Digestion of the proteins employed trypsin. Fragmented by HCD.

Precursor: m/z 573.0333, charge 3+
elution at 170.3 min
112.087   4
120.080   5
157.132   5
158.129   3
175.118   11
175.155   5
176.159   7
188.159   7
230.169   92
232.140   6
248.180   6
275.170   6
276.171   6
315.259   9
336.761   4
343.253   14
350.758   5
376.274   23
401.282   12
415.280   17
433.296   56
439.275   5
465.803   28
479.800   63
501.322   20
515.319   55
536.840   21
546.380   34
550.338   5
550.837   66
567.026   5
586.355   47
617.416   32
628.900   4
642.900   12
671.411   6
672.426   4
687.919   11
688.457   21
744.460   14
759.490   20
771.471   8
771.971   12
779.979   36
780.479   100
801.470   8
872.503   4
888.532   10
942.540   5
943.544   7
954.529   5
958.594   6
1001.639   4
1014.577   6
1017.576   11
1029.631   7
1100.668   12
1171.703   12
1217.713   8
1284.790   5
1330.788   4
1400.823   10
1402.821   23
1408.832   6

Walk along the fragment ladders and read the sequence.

The precursor m/z of 573.0333 at charge 3+ translates to a neutral mass of 1716.078 Da.

With water plus a proton (19.018) as the starting point, the y ladder from the C-terminus reads:
y1 376.274: +357.256 = K(+229.16)
y2 433.296: +57.022 = G
y3 546.380: +113.084 = L/I
y4 617.416: +71.036 = A
y5 688.457: +71.041 = A
y6 759.490: +71.033 = A
y7 888.532: +129.042 = E
y8 1017.576: +129.044 = E
From the last y ion up to MH+: 699.51 = a gap that could be K(+229.16) + L/I, after taking off the terminal +229.16

b ions, from the N-terminus, starting at a proton (1.007):
b1 343.253: +342.246 = L/I with the terminal +229.16
b ion 958.594: +615.341 = unidentified residues
b ion 1029.631: +71.037 = A
b ion 1100.668: +71.037 = A
b ion 1171.703: +71.035 = A
b ion 1284.790: +113.087 = L/I
MH+ less water exceeds the last b ion by 414.28, corresponding to a gap that could be G + K(+229.16)

The complement of y 1017.576 lies 357.26 from b 343.253: K(+229.16)

Peptide matched to the spectrum: (tmt)-LK(tmt)EEAAALGK(tmt), computed mass 1716.075 Da. The masses do not tell L from I, so that choice is not read from the ladders.

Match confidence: 0.99
Ion assignments: y1 376.274 | y2 433.296 | y3 546.380 | y4 617.416 | y5 688.457 | y6 759.490 | y7 888.532 | y8 1017.576 | y9^2+ 687.919 | b1 343.253 | b2^2+ 350.758 | b3^2+ 415.280 | b4 958.594 | b4^2+ 479.800 | b5 1029.631 | b5^2+ 515.319 | b6 1100.668 | b6^2+ 550.837 | b7 1171.703 | b7^2+ 586.355 | b8 1284.790 | b8^2+ 642.900 | b9^2+ 671.411 | a1 315.259 | a5 1001.639 | precursor-18^3+ 567.026 | intact tag 230.169